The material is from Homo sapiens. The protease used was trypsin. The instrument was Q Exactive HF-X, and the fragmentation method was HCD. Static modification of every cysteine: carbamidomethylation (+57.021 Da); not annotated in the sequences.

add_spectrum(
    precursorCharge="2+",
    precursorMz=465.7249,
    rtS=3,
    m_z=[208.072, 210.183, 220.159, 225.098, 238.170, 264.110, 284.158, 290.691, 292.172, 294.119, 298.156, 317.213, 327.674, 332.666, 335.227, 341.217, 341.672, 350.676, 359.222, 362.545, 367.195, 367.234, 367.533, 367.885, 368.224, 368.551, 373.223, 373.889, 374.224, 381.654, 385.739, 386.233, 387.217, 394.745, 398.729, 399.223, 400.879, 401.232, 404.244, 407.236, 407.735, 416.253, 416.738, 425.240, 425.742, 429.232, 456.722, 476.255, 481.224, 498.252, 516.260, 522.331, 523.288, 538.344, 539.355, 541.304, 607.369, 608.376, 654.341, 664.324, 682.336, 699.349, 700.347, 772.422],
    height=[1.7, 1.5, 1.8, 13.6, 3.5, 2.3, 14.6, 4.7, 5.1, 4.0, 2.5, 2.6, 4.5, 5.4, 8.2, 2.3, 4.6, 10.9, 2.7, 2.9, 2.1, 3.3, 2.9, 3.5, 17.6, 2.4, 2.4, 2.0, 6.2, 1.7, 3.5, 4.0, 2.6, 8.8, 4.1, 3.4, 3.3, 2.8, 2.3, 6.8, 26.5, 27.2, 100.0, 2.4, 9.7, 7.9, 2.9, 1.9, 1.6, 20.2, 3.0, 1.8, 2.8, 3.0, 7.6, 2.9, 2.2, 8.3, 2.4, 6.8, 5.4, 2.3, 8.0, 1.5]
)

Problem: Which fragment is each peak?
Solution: y2 +SK[Label:2H(4)] (238.170) | y3 +P (335.227) | b2 +R[Label:13C(6)]E (292.172) | b3 +H (429.232) | y2-H2O (220.159) | y3-H2O (317.213) | y4-H3PO4 (404.244) | y5-H3PO4 (541.304) | b4-H3PO4 (498.252) | b5-H3PO4²⁺ (298.156) | b6-H3PO4 (682.336) | b6-H3PO4²⁺ (341.672) | b6-H2O²⁺ (381.654) | a3 (401.232) | precursor-H3PO4²⁺ (416.738) | precursor-H2O²⁺ (456.722)

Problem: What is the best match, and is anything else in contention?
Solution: R[Label:13C(6)]EHS[Phospho]PSK[Label:2H(4)], almost certain, 98%

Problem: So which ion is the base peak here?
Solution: m/z 416.738 = precursor-H3PO4²⁺; the whole peptide after loss of phosphoric acid.

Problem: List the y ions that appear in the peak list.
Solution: y2 and y3.